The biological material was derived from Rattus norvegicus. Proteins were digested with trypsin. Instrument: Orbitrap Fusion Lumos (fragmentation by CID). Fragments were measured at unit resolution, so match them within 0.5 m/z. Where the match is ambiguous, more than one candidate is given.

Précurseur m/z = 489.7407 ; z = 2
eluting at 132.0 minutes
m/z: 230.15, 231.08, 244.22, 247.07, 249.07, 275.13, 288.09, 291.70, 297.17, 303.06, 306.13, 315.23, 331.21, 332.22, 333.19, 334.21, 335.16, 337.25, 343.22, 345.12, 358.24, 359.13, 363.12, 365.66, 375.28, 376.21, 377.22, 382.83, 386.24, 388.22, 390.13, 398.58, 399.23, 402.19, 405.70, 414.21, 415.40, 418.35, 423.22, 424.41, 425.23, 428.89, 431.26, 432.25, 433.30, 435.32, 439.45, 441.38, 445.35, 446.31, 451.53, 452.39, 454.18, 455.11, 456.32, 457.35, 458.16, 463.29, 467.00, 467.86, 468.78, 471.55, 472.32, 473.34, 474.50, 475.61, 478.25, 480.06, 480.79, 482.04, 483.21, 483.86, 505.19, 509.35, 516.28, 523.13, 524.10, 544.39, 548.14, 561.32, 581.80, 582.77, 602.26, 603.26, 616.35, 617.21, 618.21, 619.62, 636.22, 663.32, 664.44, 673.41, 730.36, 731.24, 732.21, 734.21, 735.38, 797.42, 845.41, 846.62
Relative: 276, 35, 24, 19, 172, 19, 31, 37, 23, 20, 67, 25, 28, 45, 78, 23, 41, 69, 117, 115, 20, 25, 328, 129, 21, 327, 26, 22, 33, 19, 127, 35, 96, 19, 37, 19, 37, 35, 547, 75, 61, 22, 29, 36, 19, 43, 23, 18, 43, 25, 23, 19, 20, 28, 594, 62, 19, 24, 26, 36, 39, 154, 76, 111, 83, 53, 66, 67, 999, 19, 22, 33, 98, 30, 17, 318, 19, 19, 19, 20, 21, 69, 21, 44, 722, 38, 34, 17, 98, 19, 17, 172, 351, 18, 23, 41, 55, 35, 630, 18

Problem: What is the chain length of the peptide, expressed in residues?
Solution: The peptide has 7 residues.

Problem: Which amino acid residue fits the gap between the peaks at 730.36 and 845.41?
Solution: Gap: 115.05 | Match: aspartate (D) | Residue mass: 115.03

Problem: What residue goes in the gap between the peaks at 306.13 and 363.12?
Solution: Peak-to-peak difference 56.99; matches glycine (G), residue mass 57.02.

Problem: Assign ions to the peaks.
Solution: {"y2+": 249.07, "y3+": 306.13, "y4+": 363.12, "y5+": 523.13, "y6+": 636.22, "b1+": 343.22, "b2+": 456.32, "b3+": 616.35, "b4+": 673.41, "b5+": 730.36, "b6+": 845.41, "y3-H2O+": 288.09, "y4-H2O+": 345.12, "y5-H2O+": 505.19, "a1+": 315.23, "precursor-H2O++": 480.79, "b2+ 13C": 457.35, "y5+ 13C": 524.10, "b3+ 13C": 617.21, "b5+ 13C": 731.24}

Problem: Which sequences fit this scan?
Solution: [+229.1629]-ILC[+57.0215]GGDD [99%]

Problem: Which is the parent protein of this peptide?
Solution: Annexin A4 (Anxa4, P55260), residues 313 to 319.